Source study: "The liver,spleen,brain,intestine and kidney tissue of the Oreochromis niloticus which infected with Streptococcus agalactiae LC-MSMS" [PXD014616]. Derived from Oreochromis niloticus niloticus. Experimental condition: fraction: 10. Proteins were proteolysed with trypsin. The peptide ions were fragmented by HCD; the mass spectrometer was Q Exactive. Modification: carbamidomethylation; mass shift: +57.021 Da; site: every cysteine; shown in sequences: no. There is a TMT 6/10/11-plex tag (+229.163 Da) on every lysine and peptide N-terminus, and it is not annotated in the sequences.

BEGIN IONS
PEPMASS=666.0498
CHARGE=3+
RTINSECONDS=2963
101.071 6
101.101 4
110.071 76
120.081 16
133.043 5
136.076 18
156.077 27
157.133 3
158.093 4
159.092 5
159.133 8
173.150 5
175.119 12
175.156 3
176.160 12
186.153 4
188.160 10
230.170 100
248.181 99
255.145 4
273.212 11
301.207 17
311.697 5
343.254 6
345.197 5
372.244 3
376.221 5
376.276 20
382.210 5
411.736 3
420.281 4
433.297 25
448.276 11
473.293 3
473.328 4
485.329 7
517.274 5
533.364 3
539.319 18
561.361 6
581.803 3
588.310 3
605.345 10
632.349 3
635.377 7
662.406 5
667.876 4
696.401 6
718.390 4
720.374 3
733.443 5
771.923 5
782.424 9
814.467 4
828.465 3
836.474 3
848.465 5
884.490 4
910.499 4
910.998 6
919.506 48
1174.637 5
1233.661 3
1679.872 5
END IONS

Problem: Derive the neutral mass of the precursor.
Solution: With 1.00728 as the proton mass, (m/z − 1.00728) × 3 = 1995.128 Da.

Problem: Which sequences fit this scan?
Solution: AFLTAADKDGDGK
Assignment confidence: 99%

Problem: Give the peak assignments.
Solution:
| m/z | ion |
|---|---|
| 120.08 | immonium F |
| 230.17 | cleaved tag |
| 273.21 | a1+ |
| 301.21 | b1+ |
| 376.28 | y1+ |
| 420.28 | a2+ |
| 433.30 | y2+ |
| 448.28 | b2+ |
| 533.36 | a3+ |
| 539.32 | y6++ |
| 561.36 | b3+ |
| 605.35 | y4+ |
| 632.35 | y8++ |
| 662.41 | b4+ |
| 667.88 | y9++ |
| 696.40 | b9++ |
| 718.39 | y10++ |
| 720.37 | y5+ |
| 733.44 | b5+ |
| 782.42 | b11++ |
| 848.47 | y12++ |
| 919.51 | b7+ |
| 1174.64 | y7-H2O+ |

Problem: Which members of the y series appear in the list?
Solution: y1, y2, y4, y5, y6, y8, y9, y10 and y12.